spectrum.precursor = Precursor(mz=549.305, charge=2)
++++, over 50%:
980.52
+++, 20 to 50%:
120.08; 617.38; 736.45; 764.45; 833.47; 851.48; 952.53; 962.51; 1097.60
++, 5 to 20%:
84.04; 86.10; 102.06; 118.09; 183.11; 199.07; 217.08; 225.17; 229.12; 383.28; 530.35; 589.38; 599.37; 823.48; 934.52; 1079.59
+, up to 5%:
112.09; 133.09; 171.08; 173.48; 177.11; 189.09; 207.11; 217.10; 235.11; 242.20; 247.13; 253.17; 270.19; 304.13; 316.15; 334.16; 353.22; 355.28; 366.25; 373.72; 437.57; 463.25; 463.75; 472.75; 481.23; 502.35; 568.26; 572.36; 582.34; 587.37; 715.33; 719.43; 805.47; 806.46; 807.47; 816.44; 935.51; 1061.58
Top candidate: RLIFSFSEV, 99%
Modified residues: none
Elemental formula: C52H80N12O14
Monoisotopic mass: 1096.5917 Da
Explained intensity: 89%
Bonds covered: 7 of 8
Species: Homo sapiens
Order not fixed by the main ion series: R1-L2
Fragment annotation: 84.04 -> immonium E-H2O, 86.10 -> immonium L/I, 102.06 -> immonium E, 112.09 -> immonium R-NH3, 118.09 -> y1, 120.08 -> immonium F, 189.09 -> int(SE-CO), 199.07 -> int(SE-H2O), 207.11 -> int(FS-CO), 217.08 -> int(SE), 217.10 -> int(FS-H2O), 229.12 -> y2-H2O, 235.11 -> int(FS), 242.20 -> a2, 247.13 -> y2, 253.17 -> b2-NH3, 270.19 -> b2, 316.15 -> y3-H2O, 334.16 -> y3, 355.28 -> a3, 366.25 -> b3-NH3, 373.72 -> b6-H2O²⁺, 383.28 -> b3, 481.23 -> y4, 502.35 -> a4, 530.35 -> b4, 568.26 -> y5, 589.38 -> a5, 599.37 -> b5-H2O, 617.38 -> b5, 715.33 -> y6, 736.45 -> a6, 764.45 -> b6, 823.48 -> a7, 833.47 -> b7-H2O, 851.48 -> b7, 952.53 -> a8, 962.51 -> b8-H2O, 980.52 -> b8, 1097.60 -> parent

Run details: This sample is of Homo sapiens origin. Conditions of this sample: run type: fraction series; strain: SK-N-MC expressing HLA-A*02:01; material: cells; health: Ewing sarcoma; treatment: untreated; extract: HLA class I peptides (bb7.2 immunoprecipitation); fraction: 7. A protease was not used on the sample before the peptides were measured. Tandem mass spectra were obtained on Orbitrap Fusion.